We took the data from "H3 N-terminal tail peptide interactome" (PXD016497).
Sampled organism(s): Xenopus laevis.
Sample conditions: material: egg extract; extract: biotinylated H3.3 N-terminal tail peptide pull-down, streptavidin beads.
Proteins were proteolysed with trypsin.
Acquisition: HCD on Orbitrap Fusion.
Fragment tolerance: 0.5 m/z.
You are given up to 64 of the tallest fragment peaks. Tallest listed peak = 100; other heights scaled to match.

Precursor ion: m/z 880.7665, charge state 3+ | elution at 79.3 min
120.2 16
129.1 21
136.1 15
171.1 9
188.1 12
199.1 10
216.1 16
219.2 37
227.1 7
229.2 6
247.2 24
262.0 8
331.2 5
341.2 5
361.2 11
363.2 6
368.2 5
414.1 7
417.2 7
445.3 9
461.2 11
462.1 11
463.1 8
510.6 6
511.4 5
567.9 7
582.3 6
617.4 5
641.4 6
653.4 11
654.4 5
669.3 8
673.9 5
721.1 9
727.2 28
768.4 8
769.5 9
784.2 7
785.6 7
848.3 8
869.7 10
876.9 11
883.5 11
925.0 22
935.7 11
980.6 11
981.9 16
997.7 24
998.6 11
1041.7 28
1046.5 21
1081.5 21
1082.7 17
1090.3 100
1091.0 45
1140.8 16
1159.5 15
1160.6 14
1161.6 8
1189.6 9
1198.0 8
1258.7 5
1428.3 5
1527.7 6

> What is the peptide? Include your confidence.
VFNTPPDDLDMHVIYDVSHNIAK
Assignment confidence: very strong, 99%

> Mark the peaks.
120.2,imm F
129.1,y1-H2O+
136.1,imm Y
219.2,a2+
229.2,b2-H2O+
247.2,b2+
331.2,y3+
361.2,b3+
445.3,y4+
462.1,b4+
582.3,y5+
669.3,y6+
768.4,y7+
883.5,y8+
935.7,y16++
1041.7,y18++
1046.5,y9+
1090.3,y19++
1140.8,y20++
1159.5,y10+
1198.0,y21++
1258.7,y11+

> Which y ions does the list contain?
y3, y4, y5, y6, y7, y8, y9, y10, y11, y16, y18, y19, y20 and y21.

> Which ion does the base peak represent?
You are looking at y19++ at m/z 1090.3, which corresponds to the last 19 residues (PPDDLDMHVIYDVSHNIAK), charge 2+.